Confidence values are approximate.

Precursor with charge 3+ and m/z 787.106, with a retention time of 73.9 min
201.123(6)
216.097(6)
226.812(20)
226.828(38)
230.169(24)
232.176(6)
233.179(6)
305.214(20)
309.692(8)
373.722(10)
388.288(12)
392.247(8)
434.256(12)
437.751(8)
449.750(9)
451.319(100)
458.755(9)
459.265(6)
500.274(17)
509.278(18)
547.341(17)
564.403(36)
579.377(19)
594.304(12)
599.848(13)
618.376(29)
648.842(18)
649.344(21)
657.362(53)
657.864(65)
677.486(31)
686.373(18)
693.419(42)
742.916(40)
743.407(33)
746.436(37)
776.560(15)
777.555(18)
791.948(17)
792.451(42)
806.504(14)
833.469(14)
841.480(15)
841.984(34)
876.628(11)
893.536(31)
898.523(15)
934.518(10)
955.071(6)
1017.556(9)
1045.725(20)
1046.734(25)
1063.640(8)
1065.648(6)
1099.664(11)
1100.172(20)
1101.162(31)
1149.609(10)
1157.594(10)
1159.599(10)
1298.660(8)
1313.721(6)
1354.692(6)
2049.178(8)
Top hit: (tmtpro)-ELAQSTTNFGISLNQK(tmtpro) [confident]
Mods: a TMTpro tag on the N-terminus and a TMTpro tag on K16 | Molecular formula: C91[13C]14H173N23[15N]4O33 | Theoretical neutral mass: 2358.3040 Da | Bonds covered: 13 of 15 | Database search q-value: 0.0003 | Precursor neutral mass: 2358.296 Da | Stretches of unproven order: T7-N8, G10-I11
Fragment matches: [(305.21, "intact tag"), (434.26, "b1"), (451.32, "y1"), (547.34, "b2"), (579.38, "y2"), (618.38, "b3"), (693.42, "y3"), (746.44, "b4"), (806.50, "y4"), (833.47, "b5"), (893.54, "y5"), (934.52, "b6"), (1017.56, "b7-H2O"), (1063.64, "y7"), (1149.61, "b8")]

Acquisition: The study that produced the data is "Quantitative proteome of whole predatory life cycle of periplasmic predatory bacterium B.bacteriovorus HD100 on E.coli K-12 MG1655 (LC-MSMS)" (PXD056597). Taxon: Bdellovibrio bacteriovorus HD100. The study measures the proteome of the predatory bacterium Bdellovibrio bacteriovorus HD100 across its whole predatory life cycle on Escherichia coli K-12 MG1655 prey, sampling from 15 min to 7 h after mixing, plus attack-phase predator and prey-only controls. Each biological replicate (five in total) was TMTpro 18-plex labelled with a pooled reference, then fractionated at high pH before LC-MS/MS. Experimental condition: strain: HD100 and K-12 MG1655; material: cell pellet; genotype: wild type; medium: Ca/HEPES buffer. Protease for the digest: trypsin. Which instrument? Orbitrap Fusion Lumos.